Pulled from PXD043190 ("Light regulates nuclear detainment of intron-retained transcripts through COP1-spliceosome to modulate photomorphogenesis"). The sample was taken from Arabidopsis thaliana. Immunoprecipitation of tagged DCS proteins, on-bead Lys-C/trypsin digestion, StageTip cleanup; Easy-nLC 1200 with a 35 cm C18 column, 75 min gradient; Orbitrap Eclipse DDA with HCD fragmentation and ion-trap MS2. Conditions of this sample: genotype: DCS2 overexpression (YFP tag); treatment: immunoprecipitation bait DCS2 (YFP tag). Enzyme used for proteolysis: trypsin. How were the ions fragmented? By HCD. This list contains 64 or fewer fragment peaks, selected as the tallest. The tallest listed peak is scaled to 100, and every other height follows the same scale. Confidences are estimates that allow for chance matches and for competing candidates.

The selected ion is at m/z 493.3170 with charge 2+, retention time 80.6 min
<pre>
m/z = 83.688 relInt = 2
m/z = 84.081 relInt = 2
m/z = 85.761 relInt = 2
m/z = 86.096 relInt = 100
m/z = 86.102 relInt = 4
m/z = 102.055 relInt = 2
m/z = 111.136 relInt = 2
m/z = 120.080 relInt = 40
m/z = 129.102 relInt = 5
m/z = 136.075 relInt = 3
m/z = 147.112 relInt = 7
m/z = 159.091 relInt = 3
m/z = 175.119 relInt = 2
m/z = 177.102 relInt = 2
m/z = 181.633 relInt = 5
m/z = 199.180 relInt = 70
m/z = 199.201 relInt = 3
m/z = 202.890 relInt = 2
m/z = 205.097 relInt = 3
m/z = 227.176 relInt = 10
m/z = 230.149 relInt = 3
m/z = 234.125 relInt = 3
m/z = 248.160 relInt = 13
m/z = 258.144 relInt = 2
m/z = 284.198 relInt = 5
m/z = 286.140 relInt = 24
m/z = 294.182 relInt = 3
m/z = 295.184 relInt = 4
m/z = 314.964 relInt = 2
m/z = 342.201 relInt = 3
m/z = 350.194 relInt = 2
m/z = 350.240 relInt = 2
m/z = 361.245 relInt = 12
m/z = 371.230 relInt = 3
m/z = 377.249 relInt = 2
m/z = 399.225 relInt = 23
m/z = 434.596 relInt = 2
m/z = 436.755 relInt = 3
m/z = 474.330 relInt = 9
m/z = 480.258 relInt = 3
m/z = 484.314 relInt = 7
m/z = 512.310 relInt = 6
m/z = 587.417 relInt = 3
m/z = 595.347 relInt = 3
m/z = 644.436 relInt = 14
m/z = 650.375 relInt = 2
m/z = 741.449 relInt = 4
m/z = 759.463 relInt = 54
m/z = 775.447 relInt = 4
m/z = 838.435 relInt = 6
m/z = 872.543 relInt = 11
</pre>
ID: LIDGILLTK (confidence 99%)
Calculated mass: 984.6219 Da; Precursor mass error: -2.5 ppm; Share of listed intensity explained: 77%; Cleavages seen: 8 of 8; Precursor neutral mass: 984.619 Da; Order not shown by the fragments: none
Peak annotations: imm(K-17) at 84.081, imm(L/I) at 86.096, y1-18 at 129.102, y1 at 147.112, a2 at 199.180, b2 at 227.176, y2-18 at 230.149, y2 at 248.160, int(GIL) at 284.198, int(IDG) at 286.140, b3 at 342.201, y3 at 361.245, y7-18(2+) at 371.230, b4 at 399.225, y4 at 474.330, parent-18(2+) at 484.314, b5 at 512.310, y5 at 587.417, y6 at 644.436, y7-18 at 741.449, y7 at 759.463, y8 at 872.543